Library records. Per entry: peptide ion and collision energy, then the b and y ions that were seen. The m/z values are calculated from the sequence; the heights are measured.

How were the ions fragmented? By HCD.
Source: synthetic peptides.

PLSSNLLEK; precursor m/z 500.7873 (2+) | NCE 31
147.113	7	y1
211.144	22	b2
276.155	8	y2
298.176	4	b3
389.239	9	y3
452.261	1	y8²⁺
499.251	3	b5
502.324	3	y4
612.335	7	b6
616.366	3	y5
703.398	10	y6
725.419	2	b7
790.430	100	y7
854.462	1	b8
903.515	44	y8

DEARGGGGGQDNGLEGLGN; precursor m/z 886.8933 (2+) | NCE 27
133.061	28	y1
190.082	92	y2
245.077	11	b2
303.166	32	y3
316.114	4	b3
360.188	71	y4
472.215	38	b4
489.230	59	y5
500.708	3	b11²⁺
529.237	13	b5
557.729	8	b12²⁺
586.240	93	b13²⁺
602.314	9	y6
642.782	30	b14²⁺
643.279	30	b7
659.336	12	y7
700.301	20	b8
707.303	37	b15²⁺
729.340	2	y16²⁺
735.814	100	b16²⁺
757.322	14	b9
764.859	8	y17²⁺
773.379	7	y8
792.356	28	b17²⁺
820.867	16	b18²⁺
829.380	4	y18²⁺
885.381	41	b10
888.406	3	y9
1000.408	40	b11
1016.464	2	y10
1073.486	3	y11
1114.451	36	b12
1130.507	2	y12
1171.472	30	b13
1284.556	54	b14
1301.572	3	y15
1413.599	28	b15
1470.620	6	b16

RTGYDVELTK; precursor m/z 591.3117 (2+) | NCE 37
147.113	30	y1
248.160	36	y2
346.672	1	b6²⁺
361.245	11	y3
478.241	4	b4
490.287	1	y4
589.356	4	y5
593.268	69	b5
692.336	30	b6
821.379	100	b7
934.463	22	b8
1035.510	5	b9

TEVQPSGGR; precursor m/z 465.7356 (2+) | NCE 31
231.098	58	b2
237.127	5	y5²⁺
330.166	6	b3
376.194	5	y4
473.247	100	y5
601.305	23	y6
700.374	44	y7